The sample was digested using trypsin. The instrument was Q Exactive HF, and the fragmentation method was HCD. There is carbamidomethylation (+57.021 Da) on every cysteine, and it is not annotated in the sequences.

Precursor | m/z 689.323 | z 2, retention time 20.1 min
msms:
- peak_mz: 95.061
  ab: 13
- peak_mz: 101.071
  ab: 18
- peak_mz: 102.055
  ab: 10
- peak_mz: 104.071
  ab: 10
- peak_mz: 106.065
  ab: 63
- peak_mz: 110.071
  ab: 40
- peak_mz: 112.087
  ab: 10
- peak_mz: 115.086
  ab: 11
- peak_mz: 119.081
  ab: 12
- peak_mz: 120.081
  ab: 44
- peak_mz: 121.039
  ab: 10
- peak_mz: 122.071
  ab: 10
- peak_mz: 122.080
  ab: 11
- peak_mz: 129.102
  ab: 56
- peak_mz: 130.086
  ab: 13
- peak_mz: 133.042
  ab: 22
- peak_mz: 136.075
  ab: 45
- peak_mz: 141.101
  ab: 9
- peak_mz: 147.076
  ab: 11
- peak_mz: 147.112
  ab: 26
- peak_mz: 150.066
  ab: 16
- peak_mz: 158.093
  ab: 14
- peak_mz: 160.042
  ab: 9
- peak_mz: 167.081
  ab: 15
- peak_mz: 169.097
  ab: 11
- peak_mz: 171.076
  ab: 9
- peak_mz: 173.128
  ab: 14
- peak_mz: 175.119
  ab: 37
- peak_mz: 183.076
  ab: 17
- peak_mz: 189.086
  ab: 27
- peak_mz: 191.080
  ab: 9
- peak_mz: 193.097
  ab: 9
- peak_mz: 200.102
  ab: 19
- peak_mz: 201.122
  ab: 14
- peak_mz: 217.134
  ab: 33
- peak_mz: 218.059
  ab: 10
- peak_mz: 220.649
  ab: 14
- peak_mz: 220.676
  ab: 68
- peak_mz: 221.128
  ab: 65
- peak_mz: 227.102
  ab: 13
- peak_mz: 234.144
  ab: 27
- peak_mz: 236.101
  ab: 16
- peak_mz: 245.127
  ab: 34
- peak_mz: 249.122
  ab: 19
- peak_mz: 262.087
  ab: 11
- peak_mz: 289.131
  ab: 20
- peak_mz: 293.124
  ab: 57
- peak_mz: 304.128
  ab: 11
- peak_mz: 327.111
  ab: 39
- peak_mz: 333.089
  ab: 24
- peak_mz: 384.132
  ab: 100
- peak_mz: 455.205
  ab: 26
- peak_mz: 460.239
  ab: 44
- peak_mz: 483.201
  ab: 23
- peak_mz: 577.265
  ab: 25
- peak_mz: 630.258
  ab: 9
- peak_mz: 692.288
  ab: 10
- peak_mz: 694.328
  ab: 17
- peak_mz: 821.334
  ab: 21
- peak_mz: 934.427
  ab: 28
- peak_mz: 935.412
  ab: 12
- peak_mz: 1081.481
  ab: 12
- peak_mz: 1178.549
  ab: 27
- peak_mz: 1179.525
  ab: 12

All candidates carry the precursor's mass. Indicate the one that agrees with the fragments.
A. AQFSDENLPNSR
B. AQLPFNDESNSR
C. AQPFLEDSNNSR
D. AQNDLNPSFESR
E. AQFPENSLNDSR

Select C (AQPFLEDSNNSR). How many b and y ions match? 3 for A, 4 for B, 8 for C, 3 for D and 4 for E.

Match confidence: confident
Explained peaks: Q immonium = 101.071 | E immonium = 102.055 | R-NH3 immonium = 112.087 | F immonium = 120.081 | y1-NH3 = 158.093 | y1 = 175.119 | b2-NH3 = 183.076 | b2 = 200.102 | y2-NH3 = 245.127 | y5 = 577.265 | y6 = 692.288 | y7 = 821.334 | y8 = 934.427 | y9 = 1081.481 | y10 = 1178.549